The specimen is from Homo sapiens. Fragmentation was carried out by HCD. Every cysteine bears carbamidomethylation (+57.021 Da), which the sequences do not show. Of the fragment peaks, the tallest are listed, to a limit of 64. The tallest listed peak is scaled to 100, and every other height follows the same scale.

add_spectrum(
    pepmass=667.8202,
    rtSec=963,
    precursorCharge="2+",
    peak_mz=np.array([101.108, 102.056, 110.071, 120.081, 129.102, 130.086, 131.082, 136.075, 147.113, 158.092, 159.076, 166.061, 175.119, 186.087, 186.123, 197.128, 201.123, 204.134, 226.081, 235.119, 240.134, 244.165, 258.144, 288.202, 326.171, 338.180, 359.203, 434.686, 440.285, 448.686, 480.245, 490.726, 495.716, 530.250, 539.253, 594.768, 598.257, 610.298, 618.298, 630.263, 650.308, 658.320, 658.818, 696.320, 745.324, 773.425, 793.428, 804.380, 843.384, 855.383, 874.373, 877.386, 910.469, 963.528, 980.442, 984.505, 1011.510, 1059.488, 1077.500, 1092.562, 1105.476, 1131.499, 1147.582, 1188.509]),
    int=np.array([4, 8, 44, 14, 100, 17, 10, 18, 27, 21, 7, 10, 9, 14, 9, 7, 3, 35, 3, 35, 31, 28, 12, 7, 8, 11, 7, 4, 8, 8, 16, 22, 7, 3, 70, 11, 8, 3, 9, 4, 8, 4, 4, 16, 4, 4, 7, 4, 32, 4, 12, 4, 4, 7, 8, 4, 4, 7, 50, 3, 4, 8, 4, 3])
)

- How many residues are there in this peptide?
  Peptide length = 11 residues.

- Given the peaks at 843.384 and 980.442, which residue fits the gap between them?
  Difference 137.058, in line with histidine (H) (residue mass 137.059).

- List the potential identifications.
  KEPHFTDFEGK
Posterior probability: 99%

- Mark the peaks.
  147.113: y1, 204.134: y2, 480.245: y4, 696.320: y6, 843.384: y7, 980.442: y8, 490.726: y8^2, 1077.500: y9, 539.253: y9^2, 258.144: b2, 1131.499: b9, 594.768: b10^2, 129.102: y1-H2O, 130.086: y1-NH3, 186.123: y2-H2O, 1059.488: y9-H2O, 530.250: y9-H2O^2, 240.134: b2-H2O, 101.108: a1, 658.818: parent-H2O^2, 235.119: int. PH, 598.257: int. PHFTD, 745.324: int. PHFTDF, 102.056: imm. E, 110.071: imm. H, 120.081: imm. F